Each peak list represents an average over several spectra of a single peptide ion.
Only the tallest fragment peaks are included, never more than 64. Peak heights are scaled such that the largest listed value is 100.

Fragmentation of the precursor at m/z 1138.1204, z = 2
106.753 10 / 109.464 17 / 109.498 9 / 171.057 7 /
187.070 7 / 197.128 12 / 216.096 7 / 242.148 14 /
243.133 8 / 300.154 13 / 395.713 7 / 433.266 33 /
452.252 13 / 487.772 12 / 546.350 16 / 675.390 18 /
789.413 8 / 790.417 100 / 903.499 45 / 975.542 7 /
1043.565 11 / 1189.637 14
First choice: [+304.2054]-QLEDIASQLELGEIQLAT - fairly confident, 90%
Mods: an iTRAQ 8-plex tag on the N-terminus; Formula: C92[13C]7H167N24[15N]O35; Bonds covered: 5 of 17; From protein: ATP synthase subunit delta, chloroplastic (ATPD, Q9SSS9); Location: 217-234; Organism: Arabidopsis thaliana; Order not shown by the fragments: A6-T18
Assigned peaks:
int GE: 187.070
int SQ: 216.096
int QL: 242.148
int LE: 243.133
int DIA: 300.154
b1+: 433.266
b2+: 546.350
b3+: 675.390
b4+: 790.417
b5+: 903.499
b7-H2O+: 1043.565

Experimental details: Material from Arabidopsis thaliana was analysed. Dissociation method: HCD.